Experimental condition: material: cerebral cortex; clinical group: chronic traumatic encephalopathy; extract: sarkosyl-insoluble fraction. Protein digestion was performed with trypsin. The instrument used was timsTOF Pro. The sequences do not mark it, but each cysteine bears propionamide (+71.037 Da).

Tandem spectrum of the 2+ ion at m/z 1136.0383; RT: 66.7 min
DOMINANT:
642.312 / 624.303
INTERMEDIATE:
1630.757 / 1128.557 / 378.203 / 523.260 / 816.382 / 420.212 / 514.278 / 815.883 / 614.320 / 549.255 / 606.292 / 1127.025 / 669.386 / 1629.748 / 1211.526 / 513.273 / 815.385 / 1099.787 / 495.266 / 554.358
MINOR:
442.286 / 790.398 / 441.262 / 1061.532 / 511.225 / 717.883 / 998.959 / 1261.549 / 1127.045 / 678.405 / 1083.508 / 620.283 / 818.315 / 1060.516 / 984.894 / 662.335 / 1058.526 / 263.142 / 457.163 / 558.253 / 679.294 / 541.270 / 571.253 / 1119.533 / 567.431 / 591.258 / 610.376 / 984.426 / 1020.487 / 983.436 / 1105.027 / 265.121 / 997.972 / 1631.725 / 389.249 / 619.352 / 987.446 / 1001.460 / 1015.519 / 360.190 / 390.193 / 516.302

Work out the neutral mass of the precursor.
2270.062 Da, i.e. (m/z − 1.00728) × 2.

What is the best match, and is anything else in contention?
YLTYTPEDVEGNVQLETGDK (confidence 99%)

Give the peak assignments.
265.121 internal TY | 360.190 b3-H2O | 378.203 b3 | 420.212 y4 | 513.273 a4 | 523.260 b4-H2O | 541.270 b4 | 549.255 y5 | 614.320 a5 | 624.303 b5-H2O | 642.312 b5 | 662.335 y6 | 790.398 y7 | 815.385 y15^2 | 815.883 y15^2 isotope | 816.382 y15^2 2nd isotope | 983.436 b8 | 997.972 y18^2 | 1060.516 y10 | 1127.025 precursor-H2O^2 | 1211.526 b10 | 1629.748 y15

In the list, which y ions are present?
y4, y5, y6, y7, y10, y15 and y18.

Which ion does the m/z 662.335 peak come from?
At m/z 662.335 the ion is y6, which denotes the last 6 residues (LETGDK), charge 1+.

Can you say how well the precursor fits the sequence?
From the calculated m/z, 1136.0368, an error of +1.3 ppm follows.

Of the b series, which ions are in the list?
b3, b4, b5, b8 and b10.